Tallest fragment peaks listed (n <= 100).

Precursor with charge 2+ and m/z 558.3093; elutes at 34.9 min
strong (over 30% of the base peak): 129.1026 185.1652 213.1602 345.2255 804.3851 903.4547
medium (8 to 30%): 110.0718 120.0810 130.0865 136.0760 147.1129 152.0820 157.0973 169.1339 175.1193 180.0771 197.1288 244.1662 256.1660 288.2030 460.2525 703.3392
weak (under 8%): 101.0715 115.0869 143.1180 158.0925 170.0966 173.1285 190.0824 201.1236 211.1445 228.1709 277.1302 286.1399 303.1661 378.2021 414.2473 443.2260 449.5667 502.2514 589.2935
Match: VIVTNEN(+0.98)GLR
P(correct): 0.99
Theoretical neutral mass: 1114.5982 Da
Mass error: +5.2 ppm
Intensity explained: 57%
Bond coverage: 8 of 9
Protein: Tubulin tyrosine ligase like 12 (TTLL12, F6WRP1)
Position in protein: 115-124
Protein's organism: Equus caballus
Residues whose order the peaks leave open: V1-I2
Identified fragments: 185.17 a_2, 345.23 y_3, 213.16 b_2, 903.45 y_8, 804.39 y_7, 175.12 y_1, 460.25 y_4, 703.34 y_6, 288.20 y_2, 173.13 VT-CO internal, 158.09 y_1-NH3, 201.12 VT internal, 286.14 N(+0.98)GL internal, 589.29 y_5, 443.23 y_4-NH3

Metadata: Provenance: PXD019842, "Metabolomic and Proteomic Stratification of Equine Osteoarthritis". Sample: Equus caballus. Sample conditions: material: synovial fluid; extract: ProteoMiner depleted. The protein sample was treated with trypsin for digestion. The measurements were made on Q Exactive.